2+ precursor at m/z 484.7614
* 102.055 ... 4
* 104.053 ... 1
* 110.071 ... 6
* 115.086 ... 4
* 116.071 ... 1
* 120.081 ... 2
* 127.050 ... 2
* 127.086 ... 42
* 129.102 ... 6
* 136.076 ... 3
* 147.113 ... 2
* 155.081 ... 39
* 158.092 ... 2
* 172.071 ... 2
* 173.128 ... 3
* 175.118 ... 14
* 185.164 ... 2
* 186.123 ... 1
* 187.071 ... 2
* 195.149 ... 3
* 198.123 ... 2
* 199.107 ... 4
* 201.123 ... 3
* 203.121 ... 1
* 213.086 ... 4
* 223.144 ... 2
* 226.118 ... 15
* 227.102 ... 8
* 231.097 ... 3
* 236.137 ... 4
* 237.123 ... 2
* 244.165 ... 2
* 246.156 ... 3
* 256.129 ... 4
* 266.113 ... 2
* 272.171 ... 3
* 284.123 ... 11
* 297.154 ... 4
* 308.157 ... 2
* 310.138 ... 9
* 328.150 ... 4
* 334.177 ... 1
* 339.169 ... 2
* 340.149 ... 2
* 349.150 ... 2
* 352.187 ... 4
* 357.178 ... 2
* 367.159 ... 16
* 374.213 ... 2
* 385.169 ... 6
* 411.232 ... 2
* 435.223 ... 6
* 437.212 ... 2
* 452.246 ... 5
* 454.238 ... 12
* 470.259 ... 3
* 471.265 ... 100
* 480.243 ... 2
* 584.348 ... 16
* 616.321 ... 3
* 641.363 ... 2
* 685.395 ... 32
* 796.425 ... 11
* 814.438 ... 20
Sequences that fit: not identified
Neutral mass: 967.508 Da

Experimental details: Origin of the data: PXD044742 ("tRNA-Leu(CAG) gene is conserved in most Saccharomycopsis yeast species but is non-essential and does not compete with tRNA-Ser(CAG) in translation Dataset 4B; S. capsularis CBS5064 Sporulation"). Sample from Saccharomycopsis capsularis. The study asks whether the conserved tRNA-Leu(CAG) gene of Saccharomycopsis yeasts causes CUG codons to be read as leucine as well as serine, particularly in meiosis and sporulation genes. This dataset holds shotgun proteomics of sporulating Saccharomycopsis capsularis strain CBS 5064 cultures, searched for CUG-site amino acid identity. Sample conditions: strain: CBS 5064; material: cells; treatment: sporulation conditions; medium: YM agar; time: 24 days at 25 °C. Enzyme: trypsin. Analysis was carried out on Q Exactive. Where isotope peaks gave a fragment's charge, it was converted to its singly charged m/z.